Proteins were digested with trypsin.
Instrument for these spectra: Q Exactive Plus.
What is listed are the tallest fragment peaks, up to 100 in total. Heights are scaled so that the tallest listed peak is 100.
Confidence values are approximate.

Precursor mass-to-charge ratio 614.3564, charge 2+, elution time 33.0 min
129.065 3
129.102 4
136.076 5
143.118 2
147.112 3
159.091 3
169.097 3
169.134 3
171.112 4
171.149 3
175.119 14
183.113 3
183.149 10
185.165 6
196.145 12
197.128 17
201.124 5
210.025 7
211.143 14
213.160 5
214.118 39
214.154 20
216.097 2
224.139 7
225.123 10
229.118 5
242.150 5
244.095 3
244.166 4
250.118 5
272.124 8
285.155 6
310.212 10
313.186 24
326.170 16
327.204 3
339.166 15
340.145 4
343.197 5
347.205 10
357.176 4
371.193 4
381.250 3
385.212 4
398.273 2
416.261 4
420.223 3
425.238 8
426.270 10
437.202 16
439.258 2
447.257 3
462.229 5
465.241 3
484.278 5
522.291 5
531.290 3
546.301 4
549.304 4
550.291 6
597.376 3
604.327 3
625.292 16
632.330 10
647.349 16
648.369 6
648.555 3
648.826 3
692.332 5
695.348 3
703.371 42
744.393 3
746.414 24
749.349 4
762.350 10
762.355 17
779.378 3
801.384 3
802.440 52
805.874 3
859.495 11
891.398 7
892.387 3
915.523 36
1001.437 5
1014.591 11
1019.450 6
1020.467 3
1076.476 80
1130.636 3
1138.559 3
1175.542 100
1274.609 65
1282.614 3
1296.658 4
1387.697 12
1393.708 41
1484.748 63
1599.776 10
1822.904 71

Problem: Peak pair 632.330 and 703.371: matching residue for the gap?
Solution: A difference of 71.041 is observed; it matches alanine (A), residue mass 71.037.

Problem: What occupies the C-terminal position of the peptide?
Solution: The residue is arginine (R).

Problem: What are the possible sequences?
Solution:
1. VNVLVATDVAAR, 99%

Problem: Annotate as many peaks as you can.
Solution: 175.119 = y1+, 214.118 = b2+, 242.150 = internal VAA, 313.186 = b3+, 327.204 = internal NVL, 357.176 = internal DVAA, 398.273 = a4+, 416.261 = y4+, 426.270 = b4+, 531.290 = y5+, 632.330 = y6+, 703.371 = y7+, 802.440 = y8+, 915.523 = y9+, 1014.591 = y10+